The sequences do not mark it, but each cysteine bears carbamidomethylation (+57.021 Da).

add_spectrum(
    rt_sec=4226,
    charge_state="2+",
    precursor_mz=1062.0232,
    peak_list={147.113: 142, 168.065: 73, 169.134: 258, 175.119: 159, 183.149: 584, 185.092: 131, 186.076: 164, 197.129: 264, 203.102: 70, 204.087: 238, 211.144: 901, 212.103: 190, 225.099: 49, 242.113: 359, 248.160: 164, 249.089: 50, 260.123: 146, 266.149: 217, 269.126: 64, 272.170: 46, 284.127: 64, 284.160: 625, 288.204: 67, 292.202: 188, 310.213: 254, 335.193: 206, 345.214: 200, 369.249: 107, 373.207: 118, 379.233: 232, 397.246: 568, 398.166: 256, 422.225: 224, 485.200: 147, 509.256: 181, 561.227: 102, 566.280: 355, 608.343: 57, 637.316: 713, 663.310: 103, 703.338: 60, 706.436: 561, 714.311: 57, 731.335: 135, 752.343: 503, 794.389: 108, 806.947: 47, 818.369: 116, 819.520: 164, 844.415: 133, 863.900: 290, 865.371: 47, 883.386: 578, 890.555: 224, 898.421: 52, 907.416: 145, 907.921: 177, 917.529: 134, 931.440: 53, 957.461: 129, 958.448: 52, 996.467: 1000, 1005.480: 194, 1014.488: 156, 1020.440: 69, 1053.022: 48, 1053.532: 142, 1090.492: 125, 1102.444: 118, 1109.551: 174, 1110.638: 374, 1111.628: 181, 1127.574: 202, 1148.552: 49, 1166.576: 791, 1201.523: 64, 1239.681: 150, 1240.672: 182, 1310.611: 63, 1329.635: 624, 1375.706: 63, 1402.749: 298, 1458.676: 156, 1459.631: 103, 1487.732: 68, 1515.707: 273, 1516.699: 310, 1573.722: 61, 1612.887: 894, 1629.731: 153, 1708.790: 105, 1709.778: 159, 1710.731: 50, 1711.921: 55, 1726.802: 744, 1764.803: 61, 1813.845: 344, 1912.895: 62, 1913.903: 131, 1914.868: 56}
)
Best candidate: LPVSPNGEYGILMDAGSSSTK (prob. 0.99)
Modified residues: none | Molecular formula: C91H147N23O33S | Error: +3.1 ppm | Share of listed intensity explained: 68% | Bond coverage: 20 of 20 | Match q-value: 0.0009 | Protein match: Uncharacterized protein (DPMN_109762, A0A9D4KAV0) | Location: 18-38 | Termini: one end was not made by the enzyme
What each peak is: y1 at 147.11, internal PV-CO at 169.13, a2 at 183.15, internal SP at 185.09, internal PV at 197.13, b2 at 211.14, internal PN at 212.10, y2 at 248.16, internal PVS-H2O at 266.15, internal PNG at 269.13, internal PVS at 284.16, b3-H2O at 292.20, b3 at 310.21, y3 at 335.19, a4 at 369.25, b4-H2O at 379.23, b4 at 397.25, internal PNGE at 398.17, y4 at 422.23, y5 at 509.26, internal PNGEY at 561.23, y6 at 566.28, b6 at 608.34, y7 at 637.32, y8 at 752.34, y17^2+ at 863.90, y9-H2O at 865.37, y9 at 883.39, y18-H2O^2+ at 898.42, y18^2+ at 907.42, y18^2+ iso1 at 907.92, b9 at 957.46, y10 at 996.47, y20^2+ at 1005.48, b10 at 1014.49, p-H2O^2+ at 1053.02, y11 at 1109.55, b11 at 1127.57, y12-H2O at 1148.55, y12 at 1166.58, b12 at 1240.67, y13 at 1329.64, y14 at 1458.68, y15 at 1515.71, y15 iso1 at 1516.70, y16 at 1629.73, y17-H2O at 1708.79, y17-NH3 at 1709.78, y17 at 1726.80, y18 at 1813.85, y19 at 1912.90, y19 iso1 at 1913.90

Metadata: The sample derives from Dreissena polymorpha. The protein sample was treated with trypsin for digestion. MS instrument: Q Exactive HF.